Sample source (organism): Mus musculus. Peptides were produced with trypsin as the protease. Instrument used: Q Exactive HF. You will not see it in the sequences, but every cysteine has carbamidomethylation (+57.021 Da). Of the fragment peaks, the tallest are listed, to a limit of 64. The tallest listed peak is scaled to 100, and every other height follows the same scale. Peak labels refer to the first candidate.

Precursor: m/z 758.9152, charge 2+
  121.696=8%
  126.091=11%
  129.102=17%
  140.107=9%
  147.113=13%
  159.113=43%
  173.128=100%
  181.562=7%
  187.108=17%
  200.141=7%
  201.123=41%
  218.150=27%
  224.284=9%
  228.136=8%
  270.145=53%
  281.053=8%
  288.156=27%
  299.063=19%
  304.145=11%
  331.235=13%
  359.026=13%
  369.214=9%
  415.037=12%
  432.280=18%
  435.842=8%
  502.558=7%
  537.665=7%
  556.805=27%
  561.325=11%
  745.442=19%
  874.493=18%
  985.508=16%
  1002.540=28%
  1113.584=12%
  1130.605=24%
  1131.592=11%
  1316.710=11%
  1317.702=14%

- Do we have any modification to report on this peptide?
  Yes, the peptide bears propionylation on K8.

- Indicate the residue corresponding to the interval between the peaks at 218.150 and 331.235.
  Delta = 113.085; match: leucine or isoleucine (L/I) (residue mass 113.084).

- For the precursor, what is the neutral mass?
  Mass (neutral) 1515.816 Da, computed as (m/z − 1.00728) × 2.

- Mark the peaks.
  y1 147.113
y2 218.150
y3 331.235
y4 432.280
y5 561.325
y6 745.442
y7 874.493
y8 1002.540
y9 1130.605
y11 1316.710
b2 201.123
b3 288.156
y1-H2O 129.102
y2-H2O 200.141
y8-NH3 985.508
y9-NH3 1113.584
y9-H2O²⁺ 556.805
b3-H2O 270.145
b4-H2O 369.214
a2 173.128
int. SV-CO 159.113
int. SV 187.108
int. VQ 228.136
y11 iso1 1317.702

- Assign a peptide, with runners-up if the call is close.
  {"SISVQQEK(+56.03)ETIAK": 0.90}

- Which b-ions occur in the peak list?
  b2 and b3.